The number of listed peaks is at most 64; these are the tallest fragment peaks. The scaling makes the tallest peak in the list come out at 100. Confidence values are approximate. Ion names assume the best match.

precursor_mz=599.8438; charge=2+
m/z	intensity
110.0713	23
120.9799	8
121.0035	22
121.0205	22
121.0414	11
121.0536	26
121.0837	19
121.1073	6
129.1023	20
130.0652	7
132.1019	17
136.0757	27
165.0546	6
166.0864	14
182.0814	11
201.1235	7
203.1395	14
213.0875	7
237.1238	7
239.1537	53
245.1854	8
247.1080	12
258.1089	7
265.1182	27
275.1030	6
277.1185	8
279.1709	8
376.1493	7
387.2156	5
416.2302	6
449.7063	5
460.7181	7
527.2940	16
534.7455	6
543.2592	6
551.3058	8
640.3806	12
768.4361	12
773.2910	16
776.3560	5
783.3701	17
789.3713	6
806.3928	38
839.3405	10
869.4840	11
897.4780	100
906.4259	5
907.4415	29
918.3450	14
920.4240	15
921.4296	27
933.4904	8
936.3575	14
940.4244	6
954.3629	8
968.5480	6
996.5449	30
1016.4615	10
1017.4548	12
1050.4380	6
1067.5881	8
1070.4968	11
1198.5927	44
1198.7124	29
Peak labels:
y(1)+ +L: 132.1019
y(2)+ +A: 203.1395
b(4)+: 527.2940
b(5)+ +L: 640.3806
b(6)+ +Q: 768.4361
b(7)+ +E: 897.4780
b(8)+ +V: 996.5449
b(9)+ +A: 1067.5881
a(7)+: 869.4840
a(8)+: 968.5480
Best hit: RELQLQEVAL (confidence 99%)
PTMs: none; Molecular formula: C52H91N15O17; Error: +1.1 ppm; Share of listed intensity explained: 23%; Bonds covered: 6 of 9; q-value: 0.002; Order not fixed by the main ion series: R1-Q4

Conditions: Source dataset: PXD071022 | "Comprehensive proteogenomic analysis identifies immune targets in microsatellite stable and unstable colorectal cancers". This one is from Homo sapiens. Conditions of this sample: material: primary tumor tissue (large intestine); clinical group: colorectal adenocarcinoma; extract: HLA class I peptides (W6/32 immunoprecipitation). Data were acquired on peptides that had not been treated with a protease. Instrument used: Orbitrap Ascend.